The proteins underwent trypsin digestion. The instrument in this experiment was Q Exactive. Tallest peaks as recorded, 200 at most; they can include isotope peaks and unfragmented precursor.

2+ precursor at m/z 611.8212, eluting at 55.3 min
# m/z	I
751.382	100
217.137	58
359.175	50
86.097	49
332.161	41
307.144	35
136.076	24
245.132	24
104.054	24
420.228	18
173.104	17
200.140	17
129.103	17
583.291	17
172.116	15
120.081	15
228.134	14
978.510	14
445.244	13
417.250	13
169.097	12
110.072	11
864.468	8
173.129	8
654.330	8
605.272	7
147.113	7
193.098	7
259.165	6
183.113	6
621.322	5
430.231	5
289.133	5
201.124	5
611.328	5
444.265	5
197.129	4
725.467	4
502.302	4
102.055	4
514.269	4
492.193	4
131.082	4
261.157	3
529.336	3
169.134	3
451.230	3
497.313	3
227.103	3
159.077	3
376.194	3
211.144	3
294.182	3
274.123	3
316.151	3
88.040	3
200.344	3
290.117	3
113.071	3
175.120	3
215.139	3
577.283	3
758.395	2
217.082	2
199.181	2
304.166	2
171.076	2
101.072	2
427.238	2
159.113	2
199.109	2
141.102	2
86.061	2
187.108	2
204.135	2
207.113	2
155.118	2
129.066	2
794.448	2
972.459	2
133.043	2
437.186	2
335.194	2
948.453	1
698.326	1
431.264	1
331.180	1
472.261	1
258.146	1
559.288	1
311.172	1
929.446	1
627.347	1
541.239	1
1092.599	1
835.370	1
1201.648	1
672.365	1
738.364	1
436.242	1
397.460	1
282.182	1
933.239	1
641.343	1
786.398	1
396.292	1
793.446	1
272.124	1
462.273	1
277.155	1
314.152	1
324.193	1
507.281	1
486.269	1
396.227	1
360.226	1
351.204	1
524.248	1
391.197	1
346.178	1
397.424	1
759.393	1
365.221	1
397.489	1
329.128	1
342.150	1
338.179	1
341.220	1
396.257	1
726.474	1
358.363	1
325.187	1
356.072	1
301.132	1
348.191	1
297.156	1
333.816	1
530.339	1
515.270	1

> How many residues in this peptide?
Length: 10 residues.

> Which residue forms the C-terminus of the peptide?
Lysine (K)

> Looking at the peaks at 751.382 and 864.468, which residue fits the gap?
The spacing of 113.086 matches leucine or isoleucine (L/I), whose residue mass is 113.084.

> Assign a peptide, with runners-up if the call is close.
MLNIPAYIC(+57.02)K (secure)

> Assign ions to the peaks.
m/z 86.097: immonium L/I
m/z 104.054: immonium M
m/z 129.103: y1-H2O
m/z 133.043: immonium C(cam)
m/z 136.076: immonium Y
m/z 141.102: int. PA-CO
m/z 147.113: y1
m/z 169.097: int. PA
m/z 200.140: int. LN-CO
m/z 211.144: int. IP
m/z 217.137: a2
m/z 228.134: int. LN
m/z 245.132: b2
m/z 274.123: int. IC(+57.02)
m/z 277.155: int. YI
m/z 282.182: int. IPA
m/z 289.133: y2-H2O
m/z 290.117: y2-NH3
m/z 307.144: y2
m/z 325.187: int. NIP
m/z 331.180: a3
m/z 332.161: int. PAY
m/z 341.220: int. LNI
m/z 342.150: b3-NH3
m/z 348.191: int. AYI
m/z 359.175: b3
m/z 376.194: y6^2+
m/z 396.227: int. NIPA
m/z 420.228: y3
m/z 437.186: int. YIC(+57.02)
m/z 444.265: a4
m/z 445.244: int. IPAY
m/z 472.261: b4
m/z 583.291: y4
m/z 605.272: int. PAYIC(+57.02)
m/z 654.330: y5
m/z 751.382: y6
m/z 864.468: y7
m/z 978.510: y8

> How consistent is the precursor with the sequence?
Since the calculated m/z is 611.8198, the error works out to +2.3 ppm.

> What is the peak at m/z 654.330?
What appears at m/z 654.330 is y5, namely the last 5 residues (AYICK), charge 1+.